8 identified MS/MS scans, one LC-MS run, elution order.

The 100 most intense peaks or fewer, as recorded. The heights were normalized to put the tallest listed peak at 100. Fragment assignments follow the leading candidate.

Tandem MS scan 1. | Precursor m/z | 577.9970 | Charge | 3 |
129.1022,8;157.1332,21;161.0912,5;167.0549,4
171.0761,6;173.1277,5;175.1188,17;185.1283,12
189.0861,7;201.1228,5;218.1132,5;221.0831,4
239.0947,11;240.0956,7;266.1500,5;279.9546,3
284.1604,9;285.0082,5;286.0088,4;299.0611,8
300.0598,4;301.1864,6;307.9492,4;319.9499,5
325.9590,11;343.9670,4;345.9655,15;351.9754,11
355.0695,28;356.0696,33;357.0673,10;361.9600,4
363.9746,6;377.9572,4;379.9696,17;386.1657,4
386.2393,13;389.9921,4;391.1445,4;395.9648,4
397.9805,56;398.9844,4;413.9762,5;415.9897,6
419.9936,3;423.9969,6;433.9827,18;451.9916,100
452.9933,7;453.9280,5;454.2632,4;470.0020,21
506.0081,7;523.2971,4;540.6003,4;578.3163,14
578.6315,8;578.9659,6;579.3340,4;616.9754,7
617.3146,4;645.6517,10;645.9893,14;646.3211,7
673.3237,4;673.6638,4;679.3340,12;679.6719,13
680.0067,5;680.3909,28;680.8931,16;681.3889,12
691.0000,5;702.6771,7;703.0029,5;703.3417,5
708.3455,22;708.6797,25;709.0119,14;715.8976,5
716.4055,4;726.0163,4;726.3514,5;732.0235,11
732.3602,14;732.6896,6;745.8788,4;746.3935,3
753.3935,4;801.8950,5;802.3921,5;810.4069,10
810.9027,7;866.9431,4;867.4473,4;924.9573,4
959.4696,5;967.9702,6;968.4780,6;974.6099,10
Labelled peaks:
ion	m/z
y4	386.24
y5	523.30
y9	974.61
y13++	680.39
b2	201.12
y1-H2O	129.10
b3-H2O	284.16
a2	173.13
y13++ isotope	680.89
y13++ 2nd isotope	681.39
Call: LSTAPSNSPILKHPAAK (confidence 90%)
Formula: C77H130N22O23 | Matched intensity: 11% | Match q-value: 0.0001 | Source protein: Angiomotin-like protein 1 (Amotl1, Q9D4H4) | Organism: Mus musculus

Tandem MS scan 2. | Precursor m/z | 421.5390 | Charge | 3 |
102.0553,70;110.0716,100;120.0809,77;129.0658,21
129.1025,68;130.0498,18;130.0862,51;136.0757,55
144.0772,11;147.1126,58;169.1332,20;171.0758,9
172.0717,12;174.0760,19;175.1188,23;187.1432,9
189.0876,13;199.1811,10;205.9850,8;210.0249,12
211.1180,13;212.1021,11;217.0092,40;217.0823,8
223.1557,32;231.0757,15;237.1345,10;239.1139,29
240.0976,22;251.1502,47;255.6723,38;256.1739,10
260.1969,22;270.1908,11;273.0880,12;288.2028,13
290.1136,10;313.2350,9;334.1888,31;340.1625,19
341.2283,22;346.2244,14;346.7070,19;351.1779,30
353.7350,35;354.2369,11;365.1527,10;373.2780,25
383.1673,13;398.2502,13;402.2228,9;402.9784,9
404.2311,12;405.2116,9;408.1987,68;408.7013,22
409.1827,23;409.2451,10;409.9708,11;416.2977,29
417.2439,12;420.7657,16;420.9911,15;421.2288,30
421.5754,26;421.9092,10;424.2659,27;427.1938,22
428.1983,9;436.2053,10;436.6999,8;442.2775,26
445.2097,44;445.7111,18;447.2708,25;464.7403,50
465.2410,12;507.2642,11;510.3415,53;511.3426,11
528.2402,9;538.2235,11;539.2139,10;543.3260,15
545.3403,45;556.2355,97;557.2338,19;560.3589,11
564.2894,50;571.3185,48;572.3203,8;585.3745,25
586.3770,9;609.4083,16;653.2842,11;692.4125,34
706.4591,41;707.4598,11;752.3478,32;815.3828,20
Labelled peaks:
ion	m/z
y1	175.12
y4	507.26
y5	564.29
y6++	351.18
y8	815.38
y8++	408.20
y9++	464.74
b2	172.07
a2	144.08
immonium H	110.07
immonium F	120.08
immonium Y	136.08
y8++ isotope	408.70
y9++ isotope	465.24
Call: NGYLGGHGFNAR (confidence 99%)
Formula: C55H79N19O16 | Matched intensity: 22% | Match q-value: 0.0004 | Source protein: Partitioning defective 3 homolog (Pard3, Q99NH2) | Organism: Mus musculus
Likely also present: RLATEFELRK (3+, m/z 421.58): y1 147.11, b2 270.19, b3 341.23, y3 416.30, b4 442.28, y4 545.34, b5 571.32, y5 692.41

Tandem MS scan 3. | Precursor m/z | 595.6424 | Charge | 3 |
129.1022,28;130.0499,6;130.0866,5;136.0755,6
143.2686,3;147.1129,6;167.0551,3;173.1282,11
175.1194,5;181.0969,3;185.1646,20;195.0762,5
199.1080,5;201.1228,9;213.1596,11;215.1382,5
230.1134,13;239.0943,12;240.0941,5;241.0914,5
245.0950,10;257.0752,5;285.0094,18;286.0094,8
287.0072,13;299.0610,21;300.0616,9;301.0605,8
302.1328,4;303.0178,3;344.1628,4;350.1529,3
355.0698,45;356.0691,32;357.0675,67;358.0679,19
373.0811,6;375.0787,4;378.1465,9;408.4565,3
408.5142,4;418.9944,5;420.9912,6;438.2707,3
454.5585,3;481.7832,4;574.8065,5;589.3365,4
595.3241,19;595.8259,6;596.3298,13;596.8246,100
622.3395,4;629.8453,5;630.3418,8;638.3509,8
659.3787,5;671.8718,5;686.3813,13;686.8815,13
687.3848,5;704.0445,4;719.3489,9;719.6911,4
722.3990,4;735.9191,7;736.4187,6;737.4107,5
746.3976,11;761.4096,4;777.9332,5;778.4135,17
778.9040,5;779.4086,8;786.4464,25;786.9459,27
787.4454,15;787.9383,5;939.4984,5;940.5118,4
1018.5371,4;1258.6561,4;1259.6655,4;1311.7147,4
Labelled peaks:
ion	m/z
y1	147.11
y3	438.27
y5	638.35
y12	1311.71
b2	230.11
y1-H2O	129.10
y1-NH3	130.09
immonium Y	136.08
Call: TQPM[Oxidation]VATTTTVAEKYK (confidence 90%)
Formula: C77H129N19O27S | Matched intensity: 8% | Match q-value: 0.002 | Source protein: Methyl-CpG-binding protein 2 (Mecp2, Q9Z2D6) | Organism: Mus musculus

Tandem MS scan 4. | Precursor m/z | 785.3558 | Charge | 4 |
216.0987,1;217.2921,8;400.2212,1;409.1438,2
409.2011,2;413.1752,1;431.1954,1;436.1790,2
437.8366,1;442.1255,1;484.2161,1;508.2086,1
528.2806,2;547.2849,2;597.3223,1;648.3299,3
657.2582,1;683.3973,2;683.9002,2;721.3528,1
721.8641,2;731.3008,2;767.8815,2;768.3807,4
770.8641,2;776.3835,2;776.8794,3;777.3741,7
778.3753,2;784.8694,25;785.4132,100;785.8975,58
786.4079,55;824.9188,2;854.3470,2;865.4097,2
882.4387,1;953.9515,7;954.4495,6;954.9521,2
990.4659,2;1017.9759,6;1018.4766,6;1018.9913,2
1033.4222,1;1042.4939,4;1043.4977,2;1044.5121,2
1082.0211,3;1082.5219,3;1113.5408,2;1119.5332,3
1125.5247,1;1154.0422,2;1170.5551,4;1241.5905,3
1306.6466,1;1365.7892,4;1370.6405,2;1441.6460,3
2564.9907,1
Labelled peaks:
ion	m/z
y5	547.28
y6	648.33
y7	777.37
y11	1119.53
y15++	767.88
y19++	953.95
y21++	1017.98
y23++	1082.02
y24++	1125.52
y25++	1154.04
b8	731.30
b12	1033.42
b7-NH3	657.26
int GTG	216.10
y15++ isotope	768.38
y7 isotope	778.38
y19++ isotope	954.45
y19++ 2nd isotope	954.95
y21++ isotope	1018.48
y23++ isotope	1082.52
Call: QTGSDNAGTGSGAGAGSDITEGKGDAVETGSEVR (confidence 90%)
Formula: C122H200N40O57 | Matched intensity: 17% | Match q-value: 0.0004 | Source protein: A-kinase anchoring protein 17A (Akap17a, A0AAA9WW07) | Organism: Mus musculus

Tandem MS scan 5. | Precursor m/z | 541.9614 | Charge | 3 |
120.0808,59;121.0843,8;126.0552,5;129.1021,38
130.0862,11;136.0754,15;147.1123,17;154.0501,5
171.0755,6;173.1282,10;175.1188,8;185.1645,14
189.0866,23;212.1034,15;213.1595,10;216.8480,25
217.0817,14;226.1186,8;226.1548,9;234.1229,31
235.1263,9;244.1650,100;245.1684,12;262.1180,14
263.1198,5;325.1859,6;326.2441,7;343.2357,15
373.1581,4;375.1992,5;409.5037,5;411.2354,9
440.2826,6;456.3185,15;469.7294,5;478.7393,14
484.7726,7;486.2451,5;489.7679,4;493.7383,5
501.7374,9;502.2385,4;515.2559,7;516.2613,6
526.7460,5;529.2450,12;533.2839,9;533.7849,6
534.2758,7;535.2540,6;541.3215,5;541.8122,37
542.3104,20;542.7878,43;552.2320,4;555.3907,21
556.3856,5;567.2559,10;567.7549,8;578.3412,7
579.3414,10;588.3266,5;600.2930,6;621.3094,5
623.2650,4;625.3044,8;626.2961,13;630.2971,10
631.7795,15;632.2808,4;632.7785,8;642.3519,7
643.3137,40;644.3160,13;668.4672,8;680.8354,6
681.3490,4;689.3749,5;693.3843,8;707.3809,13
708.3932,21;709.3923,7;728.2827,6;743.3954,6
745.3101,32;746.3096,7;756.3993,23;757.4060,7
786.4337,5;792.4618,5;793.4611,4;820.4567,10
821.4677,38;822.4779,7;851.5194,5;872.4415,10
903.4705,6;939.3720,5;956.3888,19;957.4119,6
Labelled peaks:
ion	m/z
y1	147.11
y2	244.17
y3	343.24
y4	456.32
y5	555.39
y6	668.47
y8++	440.28
b2	217.08
b7	745.31
b7++	373.16
b9	956.39
b10++	535.25
y1-H2O	129.10
y1-NH3	130.09
y2-H2O	226.15
b7-NH3	728.28
b9-NH3	939.37
a2	189.09
int PNI	325.19
int IVI	326.24
y2 isotope	245.17
b7 isotope	746.31
Call: SENKGNDPNIVIVPK (confidence 99%)
Formula: C70H118N20O24 | Matched intensity: 31% | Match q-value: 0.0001 | Source protein: Protein PRRC2B (Prrc2b, Q7TPM1) | Organism: Mus musculus
Likely also present: RKPM[Oxidation]SQEEMEFIQRGGPE (4+, m/z 542.01): y5 515.26, y6 643.31, y7 756.40, y8 903.47

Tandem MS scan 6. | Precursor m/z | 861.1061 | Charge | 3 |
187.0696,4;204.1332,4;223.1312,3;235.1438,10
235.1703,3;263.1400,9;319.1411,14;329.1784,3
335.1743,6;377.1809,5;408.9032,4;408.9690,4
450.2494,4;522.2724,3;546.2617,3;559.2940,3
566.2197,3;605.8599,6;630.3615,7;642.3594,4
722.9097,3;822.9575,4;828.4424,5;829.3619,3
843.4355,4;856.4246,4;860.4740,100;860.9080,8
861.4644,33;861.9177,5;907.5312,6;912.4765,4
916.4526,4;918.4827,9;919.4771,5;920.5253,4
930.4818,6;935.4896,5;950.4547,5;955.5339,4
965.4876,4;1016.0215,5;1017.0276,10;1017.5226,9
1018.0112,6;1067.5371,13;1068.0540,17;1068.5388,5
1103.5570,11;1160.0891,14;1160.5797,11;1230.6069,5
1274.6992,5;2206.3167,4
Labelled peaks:
ion	m/z
y8	907.53
y11	1274.70
y14++	822.96
y18++	1017.03
y19++	1067.54
y21++	1160.09
b2	263.14
b3	377.18
a2	235.14
y18++ isotope	1017.52
Call: VYNATSDADLKEHMVGIIFSRSK (confidence 90%)
Formula: C113H181N31O36S | Matched intensity: 19% | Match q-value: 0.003 | Source protein: E3 ubiquitin-protein ligase MYCBP2 (Mycbp2, Q7TPH6) | Organism: Mus musculus

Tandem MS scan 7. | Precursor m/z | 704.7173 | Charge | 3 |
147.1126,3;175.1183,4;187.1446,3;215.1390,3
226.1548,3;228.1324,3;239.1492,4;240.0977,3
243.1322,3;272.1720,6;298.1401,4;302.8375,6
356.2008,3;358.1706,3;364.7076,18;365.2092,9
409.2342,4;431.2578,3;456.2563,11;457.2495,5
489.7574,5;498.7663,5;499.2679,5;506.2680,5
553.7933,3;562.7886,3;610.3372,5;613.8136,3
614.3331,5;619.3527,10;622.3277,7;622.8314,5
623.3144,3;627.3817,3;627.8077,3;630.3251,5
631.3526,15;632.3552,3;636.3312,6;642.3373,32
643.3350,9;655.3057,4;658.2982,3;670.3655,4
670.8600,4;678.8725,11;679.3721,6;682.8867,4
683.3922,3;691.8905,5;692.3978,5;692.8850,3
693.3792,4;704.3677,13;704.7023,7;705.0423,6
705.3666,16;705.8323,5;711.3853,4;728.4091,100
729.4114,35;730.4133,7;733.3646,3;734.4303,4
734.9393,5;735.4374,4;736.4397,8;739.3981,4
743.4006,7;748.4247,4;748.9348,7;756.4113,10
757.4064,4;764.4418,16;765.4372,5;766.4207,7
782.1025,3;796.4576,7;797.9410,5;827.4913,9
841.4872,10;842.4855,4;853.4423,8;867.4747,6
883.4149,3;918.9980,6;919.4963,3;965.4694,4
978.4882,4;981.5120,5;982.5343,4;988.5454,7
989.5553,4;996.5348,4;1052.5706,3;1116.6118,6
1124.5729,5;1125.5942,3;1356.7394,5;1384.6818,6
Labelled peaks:
ion	m/z
y1	175.12
y2	272.17
y5	631.35
y6	728.41
y6++	364.71
y7	841.49
y8	988.55
y9	1116.61
b4	456.26
b5	642.34
b6	739.40
b7	867.47
b8	996.53
b8++	498.77
b9	1124.57
b9++	562.79
b10++	636.33
b11++	692.89
y5-NH3	614.33
y6-NH3	711.39
y6-NH3++	356.20
y11-NH3	1356.74
y11-NH3++	678.87
b2-NH3	239.15
b8-H2O++	489.76
b9-H2O++	553.79
b10-NH3++	627.81
int PK	226.15
int PKEQF	630.33
y6++ isotope	365.21
b8++ isotope	499.27
y5 isotope	632.36
b5 isotope	643.34
y11-NH3++ isotope	679.37
y6 isotope	729.41
y6 2nd isotope	730.41
y7 isotope	842.49
y8 isotope	989.56
Call: VRAEWPKEQFIPPYVPR (confidence 99%)
Formula: C101H150N26O24 | Matched intensity: 53% | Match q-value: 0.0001 | Source protein: Epidermal growth factor receptor kinase substrate 8 (Eps8, Q08509) | Organism: Mus musculus

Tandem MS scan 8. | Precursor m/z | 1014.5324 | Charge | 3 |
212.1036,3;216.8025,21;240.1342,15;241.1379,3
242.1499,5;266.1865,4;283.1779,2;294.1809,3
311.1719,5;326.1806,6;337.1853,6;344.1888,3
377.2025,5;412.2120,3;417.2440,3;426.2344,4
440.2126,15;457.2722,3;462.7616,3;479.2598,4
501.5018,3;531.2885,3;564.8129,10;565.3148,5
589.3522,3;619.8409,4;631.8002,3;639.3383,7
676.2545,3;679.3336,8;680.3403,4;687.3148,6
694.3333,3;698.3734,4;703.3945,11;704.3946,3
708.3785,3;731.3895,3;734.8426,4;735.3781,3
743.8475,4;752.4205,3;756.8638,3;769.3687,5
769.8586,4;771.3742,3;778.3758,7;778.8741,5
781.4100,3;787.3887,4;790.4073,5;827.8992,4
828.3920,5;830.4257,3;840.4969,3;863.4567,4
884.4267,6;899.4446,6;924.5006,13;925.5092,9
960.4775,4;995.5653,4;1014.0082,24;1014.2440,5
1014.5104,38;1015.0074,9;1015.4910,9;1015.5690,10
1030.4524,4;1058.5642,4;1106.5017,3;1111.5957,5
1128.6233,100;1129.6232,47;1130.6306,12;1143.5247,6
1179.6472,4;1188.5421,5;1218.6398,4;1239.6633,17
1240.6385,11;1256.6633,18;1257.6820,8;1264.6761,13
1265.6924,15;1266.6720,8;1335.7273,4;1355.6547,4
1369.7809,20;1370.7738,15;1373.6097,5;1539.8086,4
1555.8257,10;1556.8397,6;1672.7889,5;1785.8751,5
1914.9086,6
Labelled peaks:
ion	m/z
y3	377.20
y5	589.35
y6	703.39
y10	1128.62
y10++	564.81
y11	1256.66
y12	1369.78
b4	344.19
b8	698.37
b10	899.44
b13	1188.54
b15	1373.61
b15++	687.31
b16++	743.85
b17++	787.39
b18	1672.79
b19	1785.88
y10-NH3	1111.60
y11-NH3	1239.66
y11-H2O++	619.84
b4-H2O	326.18
b16-H2O++	734.84
b17-H2O++	778.38
b18-H2O++	827.90
b18-NH3++	828.39
b19-H2O++	884.43
int PN	212.10
int QL	242.15
int PNTI	426.23
int PNTINV	639.34
y10++ isotope	565.31
y6 isotope	704.39
b17-H2O++ isotope	778.87
y10 isotope	1129.62
y10 2nd isotope	1130.63
y12 isotope	1370.77
Call: GTGKPGSLSNSSDGQLSVLQPNTINVLTEK (confidence 90%)
Formula: C128H217N37O48 | Matched intensity: 48% | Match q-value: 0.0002 | Source protein: Ubiquitin carboxyl-terminal hydrolase BAP1 (Bap1, Q99PU7) | Organism: Mus musculus

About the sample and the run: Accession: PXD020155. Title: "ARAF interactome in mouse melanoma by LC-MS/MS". Taxonomy: Mus musculus. Recorded for this sample: strain: NRAS-mutated mouse melanoma cells; material: cultured melanoma cells; medium: HAM F-12 with 10% fetal bovine serum; extract: anti-ARAF immunoprecipitation, on-bead tryptic digest. Digestion protease: trypsin. Which instrument and fragmentation? Q Exactive HF-X and HCD.